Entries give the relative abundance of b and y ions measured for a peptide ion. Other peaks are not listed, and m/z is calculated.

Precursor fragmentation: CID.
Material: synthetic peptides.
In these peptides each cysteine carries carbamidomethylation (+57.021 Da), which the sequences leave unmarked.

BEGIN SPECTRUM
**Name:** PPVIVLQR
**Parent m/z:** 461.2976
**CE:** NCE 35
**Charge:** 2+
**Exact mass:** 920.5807
Mz 175.119 Int 4 "y1"
Mz 195.113 Int 3 "b2"
Mz 294.181 Int 9 "b3"
Mz 303.178 Int 3 "y2"
Mz 407.265 Int 11 "b4"
Mz 412.771 Int 100 "y7 2+"
Mz 416.262 Int 15 "y3"
Mz 506.334 Int 7 "b5"
Mz 515.330 Int 33 "y4"
Mz 619.418 Int 3 "b6"
Mz 628.414 Int 56 "y5"
Mz 727.482 Int 27 "y6"
Mz 747.476 Int 3 "b7"
Mz 824.535 Int 40 "y7"
END SPECTRUM

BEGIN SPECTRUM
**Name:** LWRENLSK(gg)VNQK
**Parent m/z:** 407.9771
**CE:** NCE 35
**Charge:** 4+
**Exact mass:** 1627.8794
Mz 275.171 Int 1 "y2"
Mz 300.171 Int 3 "b2"
Mz 350.182 Int 2 "b5 2+"
Mz 365.714 Int 2 "y5 2+"
Mz 381.209 Int 3 "b8 3+"
Mz 389.214 Int 18 "y3"
Mz 414.231 Int 4 "b9 3+"
Mz 443.913 Int 14 "y10 3+"
Mz 450.240 Int 1 "b7 2+"
Mz 452.246 Int 2 "b10 3+"
Mz 465.772 Int 2 "y7 2+"
Mz 488.283 Int 6 "y4"
Mz 494.932 Int 3 "b11 3+"
Mz 505.939 Int 100 "y11 3+"
Mz 699.357 Int 2 "b5"
END SPECTRUM

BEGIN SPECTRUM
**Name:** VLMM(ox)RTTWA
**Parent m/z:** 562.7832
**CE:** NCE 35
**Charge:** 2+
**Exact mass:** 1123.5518
Mz 213.160 Int 11 "b2"
Mz 276.134 Int 32 "y2"
Mz 344.200 Int 3 "b3"
Mz 377.182 Int 7 "y3"
Mz 425.220 Int 3 "b7 2+"
Mz 456.707 Int 60 "y7 2+"
Mz 478.230 Int 5 "y4"
Mz 491.236 Int 5 "b4"
Mz 513.249 Int 14 "y8 2+"
Mz 518.259 Int 100 "b8 2+"
Mz 634.331 Int 10 "y5"
Mz 647.337 Int 8 "b5"
Mz 748.384 Int 16 "b6"
Mz 781.366 Int 13 "y6"
Mz 849.432 Int 65 "b7"
Mz 912.407 Int 48 "y7"
END SPECTRUM

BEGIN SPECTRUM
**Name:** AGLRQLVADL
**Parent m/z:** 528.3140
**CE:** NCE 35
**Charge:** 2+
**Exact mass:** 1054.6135
Mz 247.129 Int 16 "y2"
Mz 318.166 Int 12 "y3"
Mz 369.735 Int 15 "b7 2+"
Mz 398.251 Int 3 "b4"
Mz 405.253 Int 7 "b8 2+"
Mz 417.234 Int 8 "y4"
Mz 462.767 Int 100 "b9 2+"
Mz 464.285 Int 2 "y8 2+"
Mz 492.795 Int 2 "y9 2+"
Mz 639.394 Int 16 "b6"
Mz 658.377 Int 1 "y6"
Mz 738.462 Int 52 "b7"
Mz 809.499 Int 37 "b8"
Mz 924.526 Int 8 "b9"
Mz 927.562 Int 1 "y8"
END SPECTRUM

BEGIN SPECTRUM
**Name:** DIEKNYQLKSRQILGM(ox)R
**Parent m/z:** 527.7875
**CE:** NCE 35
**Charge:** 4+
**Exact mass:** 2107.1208
Mz 229.118 Int 6 "b2"
Mz 358.161 Int 2 "b3"
Mz 379.176 Int 4 "y3"
Mz 459.249 Int 4 "b11 3+"
Mz 488.771 Int 11 "y8 2+"
Mz 492.260 Int 4 "y4"
Mz 501.935 Int 8 "b12 3+"
Mz 502.756 Int 2 "b8 2+"
Mz 503.617 Int 6 "y12 3+"
Mz 541.631 Int 8 "y13 3+"
Mz 552.819 Int 17 "y9 2+"
Mz 577.325 Int 8 "b14 3+"
Mz 584.330 Int 40 "y14 3+"
Mz 600.299 Int 21 "b5"
Mz 609.361 Int 17 "y10 2+"
Mz 610.320 Int 6 "b10 2+"
Mz 627.344 Int 100 "y15 3+"
Mz 645.344 Int 4 "b16 3+"
Mz 665.039 Int 4 "y16 3+"
Mz 673.390 Int 4 "y11 2+"
Mz 754.922 Int 2 "y12 2+"
Mz 811.943 Int 8 "y13 2+"
Mz 891.421 Int 2 "b7"
END SPECTRUM

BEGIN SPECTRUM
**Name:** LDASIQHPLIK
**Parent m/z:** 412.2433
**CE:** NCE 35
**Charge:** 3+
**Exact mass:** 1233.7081
Mz 147.113 Int 1 "y1"
Mz 229.118 Int 16 "b2"
Mz 260.197 Int 1 "y2"
Mz 300.155 Int 2 "b3"
Mz 304.200 Int 1 "y5 2+"
Mz 368.229 Int 2 "y6 2+"
Mz 373.281 Int 1 "y3"
Mz 383.198 Int 1 "b7 2+"
Mz 387.187 Int 1 "b4"
Mz 424.771 Int 9 "y7 2+"
Mz 468.287 Int 10 "y8 2+"
Mz 470.334 Int 4 "y4"
Mz 488.267 Int 1 "b9 2+"
Mz 503.806 Int 100 "y9 2+"
Mz 544.809 Int 1 "b10 2+"
Mz 561.319 Int 37 "y10 2+"
Mz 607.393 Int 3 "y5"
Mz 735.451 Int 2 "y6"
END SPECTRUM

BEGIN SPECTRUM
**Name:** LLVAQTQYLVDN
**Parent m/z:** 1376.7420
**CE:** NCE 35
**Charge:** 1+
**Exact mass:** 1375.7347
Mz 525.340 Int 1 "b5"
Mz 623.304 Int 3 "y5"
Mz 751.362 Int 3 "y6"
Mz 754.446 Int 9 "b7"
Mz 852.410 Int 1 "y7"
Mz 917.509 Int 27 "b8"
Mz 980.468 Int 8 "y8"
Mz 1030.593 Int 55 "b9"
Mz 1051.505 Int 7 "y9"
Mz 1129.662 Int 100 "b10"
Mz 1150.574 Int 3 "y10"
Mz 1244.688 Int 77 "b11"
Mz 1263.658 Int 1 "y11"
END SPECTRUM

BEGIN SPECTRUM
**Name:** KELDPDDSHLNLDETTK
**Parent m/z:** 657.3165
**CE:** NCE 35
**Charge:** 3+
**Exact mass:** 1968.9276
Mz 243.632 Int 1 "b4 2+"
Mz 248.160 Int 2 "y2"
Mz 258.145 Int 3 "b2"
Mz 349.208 Int 5 "y3"
Mz 353.685 Int 2 "y6 2+"
Mz 371.229 Int 4 "b3"
Mz 410.706 Int 1 "y7 2+"
Mz 450.701 Int 1 "b8 2+"
Mz 467.248 Int 2 "y8 2+"
Mz 478.251 Int 14 "y4"
Mz 486.256 Int 29 "b4"
Mz 519.230 Int 14 "b9 2+"
Mz 535.777 Int 8 "y9 2+"
Mz 575.772 Int 12 "b10 2+"
Mz 579.293 Int 79 "y10 2+"
Mz 583.309 Int 5 "b5"
Mz 593.278 Int 10 "y5"
Mz 632.794 Int 7 "b11 2+"
Mz 636.807 Int 18 "y11 2+"
Mz 689.336 Int 6 "b12 2+"
Mz 694.320 Int 2 "y12 2+"
Mz 698.336 Int 7 "b6"
Mz 706.362 Int 8 "y6"
Mz 742.847 Int 100 "y13 2+"
Mz 746.849 Int 12 "b13 2+"
Mz 800.360 Int 19 "y14 2+"
Mz 811.371 Int 7 "b14 2+"
Mz 813.362 Int 32 "b7"
Mz 820.405 Int 32 "y7"
Mz 856.902 Int 20 "y15 2+"
Mz 861.894 Int 3 "b15 2+"
Mz 900.395 Int 7 "b8"
Mz 912.418 Int 20 "b16 2+"
Mz 921.424 Int 35 "y16 2+"
Mz 933.489 Int 22 "y8"
Mz 1037.453 Int 3 "b9"
Mz 1070.548 Int 3 "y9"
Mz 1157.580 Int 3 "y10"
Mz 1272.607 Int 1 "y11"
END SPECTRUM

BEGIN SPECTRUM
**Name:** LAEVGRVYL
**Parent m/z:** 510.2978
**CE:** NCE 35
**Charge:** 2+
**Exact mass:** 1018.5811
Mz 185.128 Int 9 "b2"
Mz 295.165 Int 10 "y2"
Mz 314.171 Int 9 "b3"
Mz 363.219 Int 5 "b7 2+"
Mz 394.234 Int 1 "y3"
Mz 413.239 Int 10 "b4"
Mz 418.237 Int 6 "y7 2+"
Mz 444.751 Int 45 "b8 2+"
Mz 453.756 Int 100 "y8 2+"
Mz 470.261 Int 1 "b5"
Mz 550.335 Int 2 "y4"
Mz 607.356 Int 24 "y5"
Mz 626.362 Int 6 "b6"
Mz 706.425 Int 16 "y6"
Mz 725.430 Int 19 "b7"
Mz 835.467 Int 19 "y7"
Mz 888.494 Int 11 "b8"
Mz 906.504 Int 3 "y8"
END SPECTRUM

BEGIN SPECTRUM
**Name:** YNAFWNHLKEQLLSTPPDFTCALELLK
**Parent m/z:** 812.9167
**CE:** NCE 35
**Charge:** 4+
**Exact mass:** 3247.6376
Mz 260.197 Int 4 "y2"
Mz 278.114 Int 3 "b2"
Mz 308.207 Int 1 "y5 2+"
Mz 343.726 Int 2 "y6 2+"
Mz 349.151 Int 2 "b3"
Mz 373.281 Int 5 "y3"
Mz 392.198 Int 1 "b9 3+"
Mz 423.741 Int 7 "y7 2+"
Mz 474.265 Int 6 "y8 2+"
Mz 477.898 Int 1 "b11 3+"
Mz 496.219 Int 3 "b4"
Mz 502.324 Int 14 "y4"
Mz 515.593 Int 2 "b12 3+"
Mz 523.746 Int 3 "b8 2+"
Mz 547.799 Int 10 "y9 2+"
Mz 553.288 Int 3 "b13 3+"
Mz 582.298 Int 4 "b14 3+"
Mz 587.793 Int 1 "b9 2+"
Mz 605.313 Int 5 "y10 2+"
Mz 615.408 Int 17 "y5"
Mz 615.981 Int 11 "b15 3+"
Mz 648.332 Int 5 "b16 3+"
Mz 652.315 Int 3 "b10 2+"
Mz 653.839 Int 6 "y11 2+"
Mz 680.683 Int 3 "b17 3+"
Mz 682.298 Int 7 "b5"
Mz 686.445 Int 30 "y6"
Mz 702.366 Int 100 "y12 2+"
Mz 716.344 Int 10 "b11 2+"
Mz 719.025 Int 10 "b18 3+"
Mz 735.061 Int 7 "y19 3+"
Mz 752.889 Int 10 "y13 2+"
Mz 768.048 Int 27 "b19 3+"
Mz 772.886 Int 14 "b12 2+"
Mz 796.341 Int 41 "b6"
Mz 801.730 Int 31 "b20 3+"
Mz 818.442 Int 1 "y21 3+"
Mz 829.428 Int 27 "b13 2+"
Mz 846.475 Int 48 "y7"
Mz 852.948 Int 5 "y15 2+"
Mz 855.074 Int 11 "b21 3+"
Mz 856.456 Int 12 "y22 3+"
Mz 872.944 Int 19 "b14 2+"
Mz 878.753 Int 9 "b22 3+"
Mz 909.490 Int 8 "y16 2+"
Mz 916.448 Int 24 "b23 3+"
Mz 918.483 Int 12 "y23 3+"
Mz 923.468 Int 94 "b15 2+"
Mz 933.400 Int 8 "b7"
Mz 947.523 Int 20 "y8"
Mz 959.462 Int 39 "b24 3+"
Mz 967.505 Int 12 "y24 3+"
Mz 971.994 Int 5 "b16 2+"
Mz 973.519 Int 6 "y17 2+"
Mz 991.184 Int 25 "y25 3+"
Mz 997.157 Int 54 "b25 3+"
Mz 1020.521 Int 10 "b17 2+"
Mz 1029.199 Int 37 "y26 3+"
Mz 1034.851 Int 47 "b26 3+"
Mz 1038.040 Int 5 "y18 2+"
Mz 1046.484 Int 12 "b8"
Mz 1078.034 Int 29 "b18 2+"
Mz 1094.591 Int 4 "y9"
Mz 1151.568 Int 17 "b19 2+"
Mz 1158.630 Int 3 "y20 2+"
Mz 1174.579 Int 2 "b9"
Mz 1202.092 Int 10 "b20 2+"
Mz 1209.618 Int 2 "y10"
Mz 1227.159 Int 2 "y21 2+"
Mz 1282.107 Int 2 "b21 2+"
Mz 1303.622 Int 1 "b10"
Mz 1306.671 Int 7 "y11"
Mz 1317.626 Int 6 "b22 2+"
Mz 1403.724 Int 2 "y12"
Mz 1438.689 Int 3 "b24 2+"
Mz 1495.231 Int 4 "b25 2+"
END SPECTRUM

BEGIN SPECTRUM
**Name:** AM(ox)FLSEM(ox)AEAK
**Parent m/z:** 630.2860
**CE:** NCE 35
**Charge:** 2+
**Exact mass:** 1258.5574
Mz 218.150 Int 6 "y2"
Mz 219.080 Int 20 "b2"
Mz 347.193 Int 4 "y3"
Mz 366.148 Int 29 "b3"
Mz 391.173 Int 1 "y7 2+"
Mz 418.230 Int 5 "y4"
Mz 479.232 Int 30 "b4"
Mz 521.250 Int 4 "y9 2+"
Mz 565.265 Int 15 "y5"
Mz 566.264 Int 14 "b5"
Mz 594.767 Int 13 "y10 2+"
Mz 694.308 Int 19 "y6"
Mz 695.307 Int 10 "b6"
Mz 781.340 Int 85 "y7"
Mz 842.342 Int 6 "b7"
Mz 894.424 Int 45 "y8"
Mz 913.379 Int 6 "b8"
Mz 1041.492 Int 100 "y9"
Mz 1042.422 Int 54 "b9"
Mz 1113.459 Int 15 "b10"
END SPECTRUM